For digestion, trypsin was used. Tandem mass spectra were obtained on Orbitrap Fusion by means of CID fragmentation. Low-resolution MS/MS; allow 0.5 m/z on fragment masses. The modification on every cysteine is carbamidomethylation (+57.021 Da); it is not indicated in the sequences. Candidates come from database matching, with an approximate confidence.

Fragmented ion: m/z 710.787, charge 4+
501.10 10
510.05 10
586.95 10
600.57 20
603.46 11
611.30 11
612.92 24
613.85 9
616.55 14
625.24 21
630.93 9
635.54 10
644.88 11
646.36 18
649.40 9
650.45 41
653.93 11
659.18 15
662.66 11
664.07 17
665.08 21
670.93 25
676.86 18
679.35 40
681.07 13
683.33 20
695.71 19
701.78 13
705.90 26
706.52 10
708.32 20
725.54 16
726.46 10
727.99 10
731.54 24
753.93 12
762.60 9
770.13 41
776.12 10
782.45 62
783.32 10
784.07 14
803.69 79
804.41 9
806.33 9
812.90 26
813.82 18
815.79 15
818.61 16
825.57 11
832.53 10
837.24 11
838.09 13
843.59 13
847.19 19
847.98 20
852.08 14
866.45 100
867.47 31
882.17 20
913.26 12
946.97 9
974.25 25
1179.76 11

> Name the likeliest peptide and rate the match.
DECEDAKTEAQGEEDDAEGQDQDKK, very high

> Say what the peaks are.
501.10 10 unknown
510.05 10 unknown
586.95 10 unknown
600.57 20 unknown
603.46 11 unknown
611.30 11 unknown
612.92 24 unknown
613.85 9 unknown
616.55 14 unknown
625.24 21 unknown
630.93 9 unknown
635.54 10 unknown
644.88 11 unknown
646.36 18 unknown
649.40 9 unknown
650.45 41 unknown
653.93 11 unknown
659.18 15 unknown
662.66 11 unknown
664.07 17 unknown
665.08 21 unknown
670.93 25 unknown
676.86 18 unknown
679.35 40 unknown
681.07 13 unknown
683.33 20 unknown
695.71 19 unknown
701.78 13 unknown
705.90 26 unknown
706.52 10 prec-H2O++++
708.32 20 unknown
725.54 16 unknown
726.46 10 unknown
727.99 10 unknown
731.54 24 unknown
753.93 12 y13++
762.60 9 unknown
770.13 41 y21+++
776.12 10 unknown
782.45 62 y14++
783.32 10 unknown
784.07 14 unknown
803.69 79 unknown
804.41 9 unknown
806.33 9 unknown
812.90 26 unknown
813.82 18 unknown
815.79 15 unknown
818.61 16 unknown
825.57 11 unknown
832.53 10 unknown
837.24 11 unknown
838.09 13 unknown
843.59 13 unknown
847.19 19 unknown
847.98 20 unknown
852.08 14 unknown
866.45 100 y23+++
867.47 31 unknown
882.17 20 y16++
913.26 12 unknown
946.97 9 unknown
974.25 25 unknown
1179.76 11 unknown

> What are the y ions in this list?
y13, y14, y16, y21 and y23.

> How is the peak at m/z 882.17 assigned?
What appears at m/z 882.17 is y16++, namely the last 16 residues (AQGEEDDAEGQDQDKK), charge 2+.

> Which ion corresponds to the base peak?
The m/z 866.45 peak is y23+++, meaning the last 23 residues (CEDAKTEAQGEEDDAEGQDQDKK), charge 3+.

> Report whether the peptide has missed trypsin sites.
Number missed: 2, directly after K7 and K24.